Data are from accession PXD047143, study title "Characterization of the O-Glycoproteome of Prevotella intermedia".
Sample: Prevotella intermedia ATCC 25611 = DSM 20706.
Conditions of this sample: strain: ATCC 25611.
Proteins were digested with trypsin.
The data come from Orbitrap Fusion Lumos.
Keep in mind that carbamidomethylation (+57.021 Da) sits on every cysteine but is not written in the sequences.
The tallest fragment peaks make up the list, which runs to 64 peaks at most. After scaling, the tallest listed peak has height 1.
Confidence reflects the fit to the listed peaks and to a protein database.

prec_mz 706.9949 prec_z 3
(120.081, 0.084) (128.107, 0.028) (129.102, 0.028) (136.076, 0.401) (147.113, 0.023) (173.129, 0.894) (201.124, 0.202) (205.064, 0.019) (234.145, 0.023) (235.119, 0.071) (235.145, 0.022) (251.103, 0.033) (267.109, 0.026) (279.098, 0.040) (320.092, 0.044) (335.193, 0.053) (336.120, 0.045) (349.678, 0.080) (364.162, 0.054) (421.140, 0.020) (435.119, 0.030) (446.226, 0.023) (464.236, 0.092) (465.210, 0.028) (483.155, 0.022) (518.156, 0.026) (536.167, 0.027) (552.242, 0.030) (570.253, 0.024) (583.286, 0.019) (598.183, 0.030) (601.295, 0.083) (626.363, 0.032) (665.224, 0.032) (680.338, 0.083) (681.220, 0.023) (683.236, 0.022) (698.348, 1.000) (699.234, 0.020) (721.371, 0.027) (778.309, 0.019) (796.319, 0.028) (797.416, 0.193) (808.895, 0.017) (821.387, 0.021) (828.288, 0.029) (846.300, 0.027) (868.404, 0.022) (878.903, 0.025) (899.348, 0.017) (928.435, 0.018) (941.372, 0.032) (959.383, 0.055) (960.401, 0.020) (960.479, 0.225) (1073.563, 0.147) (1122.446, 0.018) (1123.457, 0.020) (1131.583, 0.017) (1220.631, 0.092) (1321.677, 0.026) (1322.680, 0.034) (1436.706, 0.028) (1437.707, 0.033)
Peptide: SIYDGM[Oxidation]DTFLYVPHETSK
Confidence: 99%
Could also be: none
PTMs: oxidation on M6
Molecular formula: C95H139N21O32S
Theoretical neutral mass: 2117.9616 Da
Bond coverage: 13 of 17
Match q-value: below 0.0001
Protein's organism: Prevotella intermedia
Observed mass: 2117.963 Da
Order not shown by the fragments: S1-I2, Y3-M6
Assigned peaks: 698.348 y6; 173.129 a2; 136.076 imm Y; 960.479 y8; 201.124 b2; 797.416 y7; 1073.563 y9; 1220.631 y10; 464.236 y4; 120.081 imm F; 680.338 y6-H2O; 601.295 y5; 349.678 y6++; 235.119 int PH; 364.162 int PHE; 335.193 y3; 336.120 int YDG; 320.092 int DGM[Oxidation]; 279.098 int YD; 1322.680 y11 13C; 1437.707 y12 13C; 251.103 int YD-CO; 552.242 int PHETS; 435.119 int DGM[Oxidation]D; 465.210 int PHET; 129.102 y1-H2O; 1436.706 y12; 1321.677 y11; 267.109 int HE; 147.113 y1; 234.145 y2; 446.226 y4-H2O; 483.155 int YDGM[Oxidation]; 421.140 int GM[Oxidation]DT; 205.064 int GM[Oxidation]; 583.286 y5-H2O; 899.348 b8